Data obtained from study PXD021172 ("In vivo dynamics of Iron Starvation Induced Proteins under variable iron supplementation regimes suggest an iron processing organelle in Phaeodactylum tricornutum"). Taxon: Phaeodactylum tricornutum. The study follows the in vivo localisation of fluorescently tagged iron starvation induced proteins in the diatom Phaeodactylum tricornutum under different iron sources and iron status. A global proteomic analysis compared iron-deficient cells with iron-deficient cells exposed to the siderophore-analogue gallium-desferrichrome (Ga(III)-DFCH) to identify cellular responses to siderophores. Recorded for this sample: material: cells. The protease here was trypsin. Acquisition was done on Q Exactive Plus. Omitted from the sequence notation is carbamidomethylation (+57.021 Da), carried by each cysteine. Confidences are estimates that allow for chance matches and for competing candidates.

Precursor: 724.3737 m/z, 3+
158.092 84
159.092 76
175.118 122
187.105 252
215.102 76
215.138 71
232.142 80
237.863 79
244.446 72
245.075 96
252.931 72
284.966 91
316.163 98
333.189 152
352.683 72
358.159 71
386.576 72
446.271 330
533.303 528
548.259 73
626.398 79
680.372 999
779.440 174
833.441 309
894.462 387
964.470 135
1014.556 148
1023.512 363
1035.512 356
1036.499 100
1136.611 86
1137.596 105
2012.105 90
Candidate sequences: {"DVEKTFLMAIEDVFSITGR": 0.99}
Modified residues: none
Elemental formula: C97H155N23O31S
Theoretical neutral mass: 2170.0980 Da
Matched intensity: 81%
Residues whose order the peaks leave open: D1-V2, E3-L7
Fragment ions: y1-NH3+ at 158.09, y1+ at 175.12, a2+ at 187.11, b2+ at 215.10, int IT at 215.14, y2+ at 232.14, int ED at 245.08, y3-NH3+ at 316.16, y3+ at 333.19, int IED at 358.16, y4+ at 446.27, y5+ at 533.30, y6+ at 680.37, y7+ at 779.44, b7+ at 833.44, y8+ at 894.46, b8+ at 964.47, y9+ at 1023.51, b9+ at 1035.51, y10+ at 1136.61